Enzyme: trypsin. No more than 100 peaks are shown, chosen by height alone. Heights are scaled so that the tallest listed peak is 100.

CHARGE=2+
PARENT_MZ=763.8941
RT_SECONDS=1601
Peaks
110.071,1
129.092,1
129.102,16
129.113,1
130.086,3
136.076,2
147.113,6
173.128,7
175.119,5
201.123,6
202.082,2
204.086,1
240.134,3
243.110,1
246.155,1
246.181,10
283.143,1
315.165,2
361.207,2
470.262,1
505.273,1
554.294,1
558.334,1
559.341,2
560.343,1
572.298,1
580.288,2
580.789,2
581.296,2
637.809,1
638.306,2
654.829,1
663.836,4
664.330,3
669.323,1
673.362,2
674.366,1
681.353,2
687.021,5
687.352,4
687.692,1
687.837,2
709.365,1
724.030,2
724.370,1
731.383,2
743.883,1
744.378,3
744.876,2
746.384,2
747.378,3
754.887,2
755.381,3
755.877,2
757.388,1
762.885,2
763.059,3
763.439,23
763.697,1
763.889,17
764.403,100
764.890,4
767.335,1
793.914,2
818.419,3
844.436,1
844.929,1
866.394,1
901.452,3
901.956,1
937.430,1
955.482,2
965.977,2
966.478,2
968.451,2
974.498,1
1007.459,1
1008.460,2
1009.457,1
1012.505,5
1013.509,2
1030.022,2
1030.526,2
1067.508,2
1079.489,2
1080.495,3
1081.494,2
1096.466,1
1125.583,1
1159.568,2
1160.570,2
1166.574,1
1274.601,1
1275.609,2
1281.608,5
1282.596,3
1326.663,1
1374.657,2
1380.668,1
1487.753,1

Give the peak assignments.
{"147.113": "y1+ +K", "246.181": "y2+ +V", "361.207": "y3+ +D", "559.341": "y5+ +VV", "731.383": "y7+ +GD", "818.419": "y8+ +S", "955.482": "y9+ +H", "1012.505": "y10+ +G", "1125.583": "y11+ +L", "1326.663": "y13+ +SN", "663.836": "y13++", "201.123": "b2+ +TV", "572.298": "b6+", "709.365": "b7+ +H", "968.451": "b10+ +SGD", "1067.508": "b11+ +V", "1166.574": "b12+ +V", "1281.608": "b13+ +D", "1380.668": "b14+ +V", "129.102": "y1-H2O+", "130.086": "y1-NH3+", "654.829": "y13-H2O++", "554.294": "b6-H2O+", "173.128": "a2+", "754.887": "parent-H2O++", "755.381": "parent-NH3++", "763.889": "parent++", "202.082": "SN internal", "315.165": "SNL internal", "110.071": "imm. H", "560.343": "y5+ isotope", "755.877": "parent-NH3++ isotope", "1013.509": "y10+ isotope"}

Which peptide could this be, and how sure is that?
TVSNLGHSGDVVDVK
Probability correct: 0.99